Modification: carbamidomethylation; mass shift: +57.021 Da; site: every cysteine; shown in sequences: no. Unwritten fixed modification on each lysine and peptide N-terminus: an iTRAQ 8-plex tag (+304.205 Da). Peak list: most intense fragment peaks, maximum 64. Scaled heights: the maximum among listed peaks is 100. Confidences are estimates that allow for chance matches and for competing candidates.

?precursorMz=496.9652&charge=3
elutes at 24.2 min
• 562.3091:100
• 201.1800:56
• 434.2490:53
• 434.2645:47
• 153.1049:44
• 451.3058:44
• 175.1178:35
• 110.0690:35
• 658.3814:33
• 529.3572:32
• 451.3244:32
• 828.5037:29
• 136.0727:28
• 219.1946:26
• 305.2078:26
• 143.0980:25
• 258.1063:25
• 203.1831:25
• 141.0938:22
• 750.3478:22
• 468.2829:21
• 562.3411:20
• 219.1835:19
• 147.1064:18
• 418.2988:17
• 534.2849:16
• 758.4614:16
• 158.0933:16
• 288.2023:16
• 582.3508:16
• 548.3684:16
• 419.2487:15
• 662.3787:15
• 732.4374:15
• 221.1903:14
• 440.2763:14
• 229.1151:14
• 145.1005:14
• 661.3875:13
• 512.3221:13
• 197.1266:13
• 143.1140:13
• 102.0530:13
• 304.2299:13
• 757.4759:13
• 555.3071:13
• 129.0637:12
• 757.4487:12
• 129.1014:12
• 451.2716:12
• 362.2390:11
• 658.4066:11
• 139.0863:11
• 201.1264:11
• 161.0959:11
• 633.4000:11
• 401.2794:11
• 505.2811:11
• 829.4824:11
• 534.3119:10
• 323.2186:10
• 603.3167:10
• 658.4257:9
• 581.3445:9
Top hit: EQVAVEQILR (prob. 0.99)
Modified residues: only the fixed ones | Elemental formula: C58[13C]7H113N18[15N]O20 | Calculated mass: 1487.8614 Da | Precursor mass error: +8.3 ppm | Backbone bonds with an ion: 8 of 9 | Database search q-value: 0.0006 | Species: Arachis hypogaea | Stretches of unproven order: E6-Q7
Fragment assignments:
b2+	562.3091
b1+	434.2490
y1+	175.1178
y5+	658.3814
y7+	828.5037
whole tag	305.2078
y1-NH3+	158.0933
y2+	288.2023
b3+	661.3875
y4-NH3+	512.3221
imm. E	102.0530
y6+	757.4487
y3+	401.2794
a2+	534.3119

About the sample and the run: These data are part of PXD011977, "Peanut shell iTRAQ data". Source species: Arachis hypogaea. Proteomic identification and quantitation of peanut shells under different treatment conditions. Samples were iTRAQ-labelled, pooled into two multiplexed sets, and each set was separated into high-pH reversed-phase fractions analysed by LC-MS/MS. Sample details: run type: fraction series; material: shell; extract: high-pH reversed-phase peptide fraction; itraq channels: mixed treatment conditions. Digestion of the proteins employed trypsin. MS used: TripleTOF 5600.